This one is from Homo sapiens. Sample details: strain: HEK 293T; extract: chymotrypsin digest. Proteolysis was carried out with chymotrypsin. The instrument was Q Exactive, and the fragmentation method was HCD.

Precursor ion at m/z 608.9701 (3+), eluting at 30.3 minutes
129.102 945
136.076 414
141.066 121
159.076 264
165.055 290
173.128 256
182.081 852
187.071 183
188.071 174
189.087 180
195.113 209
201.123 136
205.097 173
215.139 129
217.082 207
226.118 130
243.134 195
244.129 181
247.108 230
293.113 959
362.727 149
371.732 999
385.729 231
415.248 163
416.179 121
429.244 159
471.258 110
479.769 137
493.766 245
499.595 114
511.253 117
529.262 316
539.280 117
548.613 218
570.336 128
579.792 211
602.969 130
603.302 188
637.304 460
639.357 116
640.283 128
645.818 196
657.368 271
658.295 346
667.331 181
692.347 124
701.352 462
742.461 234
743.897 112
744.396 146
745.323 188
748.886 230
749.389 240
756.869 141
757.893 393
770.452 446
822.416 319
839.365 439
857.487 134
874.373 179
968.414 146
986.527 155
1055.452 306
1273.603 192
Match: GEKRVSISEGDDKIEY
Estimated confidence: 0.99
Formula: C77H125N21O30
Theoretical neutral mass: 1823.8901 Da
Error: -0.9 ppm
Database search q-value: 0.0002
Protein: rRNA 2'-O-methyltransferase fibrillarin (FBL, P22087)
Location: 119-134
Organism: Homo sapiens
Neutral mass: 1823.888 Da
Identified fragments:
- imm. Y, 136.076
- a2, 159.076
- internal SI-CO, 173.128
- y1, 182.081
- b2, 187.071
- internal SE-CO, 189.087
- internal SI, 201.123
- internal IE-CO, 215.139
- internal SE, 217.082
- internal IE, 243.134
- internal DK, 244.129
- y2-H2O, 293.113
- b7²⁺, 385.729
- internal GDDK, 416.179
- b8²⁺, 429.244
- b9²⁺, 493.766
- b5, 570.336
- b11²⁺, 579.792
- precursor-H2O³⁺, 602.969
- precursor-H2O³⁺ isotope, 603.302
- b12²⁺, 637.304
- b6-H2O, 639.357
- b6, 657.368
- y5, 667.331
- b13-H2O²⁺, 692.347
- b13²⁺, 701.352
- a7, 742.461
- b14-H2O²⁺, 748.886
- b14-H2O²⁺ isotope, 749.389
- b14²⁺, 757.893
- b7, 770.452
- b15²⁺, 822.416
- b8, 857.487
- y8, 968.414
- b9, 986.527
- y9, 1055.452
- b12, 1273.603